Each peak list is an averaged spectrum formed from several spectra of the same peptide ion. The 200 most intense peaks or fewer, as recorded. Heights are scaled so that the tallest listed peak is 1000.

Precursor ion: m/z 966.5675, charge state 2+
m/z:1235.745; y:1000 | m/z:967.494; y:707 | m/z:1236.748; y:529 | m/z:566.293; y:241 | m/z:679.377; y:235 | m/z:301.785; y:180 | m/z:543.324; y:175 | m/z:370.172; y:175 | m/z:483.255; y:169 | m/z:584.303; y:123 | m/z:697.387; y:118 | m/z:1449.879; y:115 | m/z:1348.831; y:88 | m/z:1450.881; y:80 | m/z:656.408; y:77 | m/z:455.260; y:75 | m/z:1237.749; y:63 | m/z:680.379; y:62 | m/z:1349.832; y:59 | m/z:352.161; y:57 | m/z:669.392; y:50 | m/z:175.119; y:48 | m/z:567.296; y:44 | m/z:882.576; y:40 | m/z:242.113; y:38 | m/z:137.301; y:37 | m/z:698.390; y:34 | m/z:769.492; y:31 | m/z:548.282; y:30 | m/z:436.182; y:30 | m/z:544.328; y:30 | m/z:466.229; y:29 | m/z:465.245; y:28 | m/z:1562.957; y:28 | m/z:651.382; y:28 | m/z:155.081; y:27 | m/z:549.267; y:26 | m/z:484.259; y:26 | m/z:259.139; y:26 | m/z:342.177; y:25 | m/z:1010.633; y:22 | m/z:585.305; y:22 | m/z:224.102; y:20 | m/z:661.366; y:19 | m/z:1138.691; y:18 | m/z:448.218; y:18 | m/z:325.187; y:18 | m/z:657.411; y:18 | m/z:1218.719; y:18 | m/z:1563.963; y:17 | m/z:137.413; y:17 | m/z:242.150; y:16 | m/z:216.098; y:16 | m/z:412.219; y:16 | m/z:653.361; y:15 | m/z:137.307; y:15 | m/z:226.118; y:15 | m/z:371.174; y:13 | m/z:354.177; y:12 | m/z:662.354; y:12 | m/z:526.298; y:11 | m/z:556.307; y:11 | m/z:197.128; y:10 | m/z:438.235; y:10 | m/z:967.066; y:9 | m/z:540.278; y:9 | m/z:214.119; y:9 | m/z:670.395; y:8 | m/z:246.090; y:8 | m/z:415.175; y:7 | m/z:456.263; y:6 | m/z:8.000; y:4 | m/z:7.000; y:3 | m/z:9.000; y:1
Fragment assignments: 175.119 is y1 +R; 543.324 is y5; 656.408 is y6 +L; 769.492 is y7 +I; 882.576 is y8 +L; 1010.633 is y9 +Q; 1138.691 is y10 +Q; 1235.745 is y11 +P; 1348.831 is y12 +I; 1449.879 is y13 +T; 1562.957 is y14 +L; 155.081 is b2 +PG; 242.113 is b3 +S; 370.172 is b4 +Q; 483.255 is b5 +L; 584.303 is b6 +T; 697.387 is b7 +I; 526.298 is y5-NH3; 1218.719 is y11-NH3; 224.102 is b3-H2O; 352.161 is b4-H2O; 465.245 is b5-H2O; 466.229 is b5-NH3; 566.293 is b6-H2O; 679.377 is b7-H2O; 214.119 is a3; 342.177 is a4; 455.260 is a5; 556.307 is a6; 669.392 is a7; 216.098 is internal SQ; 226.118 is internal PQ; 242.150 is internal QL; 354.177 is internal PQQ; 371.174 is b4 iso1; 456.263 is a5 iso1; 484.259 is b5 iso1; 544.328 is y5 iso1; 567.296 is b6-H2O iso1; 585.305 is b6 iso1; 657.411 is y6 iso1; 670.395 is a7 iso1; 680.379 is b7-H2O iso1; 698.390 is b7 iso1; 1236.748 is y11 iso1; 1237.749 is y11 iso2; 1349.832 is y12 iso1; 1450.881 is y13 iso1; 1563.963 is y14 iso1
Suggested sequence: PGSQLTIPQQLILPATVR
Probability correct: 99%
PTMs: none
Formula: C87H150N24O25
Monoisotopic mass: 1931.1204 Da
Cleavages seen: 13 of 17

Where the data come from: Biological source: Escherichia coli. The fragments were produced by HCD.